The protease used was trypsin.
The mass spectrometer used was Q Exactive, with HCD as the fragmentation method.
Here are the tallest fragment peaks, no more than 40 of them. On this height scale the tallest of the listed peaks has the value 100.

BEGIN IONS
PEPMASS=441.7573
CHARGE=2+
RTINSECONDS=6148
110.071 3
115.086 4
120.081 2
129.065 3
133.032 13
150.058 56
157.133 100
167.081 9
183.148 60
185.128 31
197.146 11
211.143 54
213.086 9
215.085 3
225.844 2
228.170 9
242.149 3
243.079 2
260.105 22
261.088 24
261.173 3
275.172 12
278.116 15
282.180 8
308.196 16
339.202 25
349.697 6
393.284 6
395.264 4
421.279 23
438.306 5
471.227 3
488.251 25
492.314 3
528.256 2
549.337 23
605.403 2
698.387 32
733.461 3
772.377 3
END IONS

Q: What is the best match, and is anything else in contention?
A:
1) AIPLPIQM (confident, 99%)

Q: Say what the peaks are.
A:
mz,ion
150.058,y1
157.133,a2
183.148,internal-IP-CO
185.128,b2
211.143,internal-IP
242.149,internal-IQ
260.105,y2-H2O
261.088,y2-NH3
278.116,y2
282.180,b3
308.196,internal-PLP
339.202,internal-PIQ
395.264,b4
421.279,internal-IPLP
471.227,y4-NH3
488.251,y4
492.314,b5
549.337,internal-PLPIQ
605.403,b6
698.387,y6
733.461,b7